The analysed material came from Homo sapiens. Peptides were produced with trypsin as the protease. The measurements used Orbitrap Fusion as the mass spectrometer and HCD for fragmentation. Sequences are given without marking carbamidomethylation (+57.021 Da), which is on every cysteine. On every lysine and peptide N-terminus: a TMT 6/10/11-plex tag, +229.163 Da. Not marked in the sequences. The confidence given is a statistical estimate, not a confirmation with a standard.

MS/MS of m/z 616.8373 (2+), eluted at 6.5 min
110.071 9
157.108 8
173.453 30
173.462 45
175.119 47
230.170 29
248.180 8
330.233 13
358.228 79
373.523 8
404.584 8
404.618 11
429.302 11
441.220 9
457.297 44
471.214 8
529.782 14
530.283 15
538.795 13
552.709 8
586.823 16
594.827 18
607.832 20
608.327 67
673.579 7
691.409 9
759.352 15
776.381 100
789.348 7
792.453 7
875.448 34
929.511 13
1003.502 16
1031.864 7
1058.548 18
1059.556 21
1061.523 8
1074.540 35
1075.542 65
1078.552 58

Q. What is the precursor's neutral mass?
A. First m/z − 1.00728, then × 2: 1231.660 Da.

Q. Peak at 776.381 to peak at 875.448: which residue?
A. Delta = 99.067; match: valine (V) (residue mass 99.068).

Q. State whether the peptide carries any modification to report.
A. No, nothing to report.

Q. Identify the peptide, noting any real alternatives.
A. QVPHTHER
P(correct): 99%

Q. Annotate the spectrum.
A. imm. H (110.07), y1-H2O (157.11), y1 (175.12), whole tag (230.17), a1 (330.23), b1 (358.23), a2 (429.30), y3 (441.22), b2 (457.30), b7++ (529.78), b7++ isotope (530.28), parent-H2O++ (607.83), parent-NH3++ (608.33), b4 (691.41), y6-NH3 (759.35), y6 (776.38), b5 (792.45), y7 (875.45), b6 (929.51), b7 (1058.55), b7 isotope (1059.56)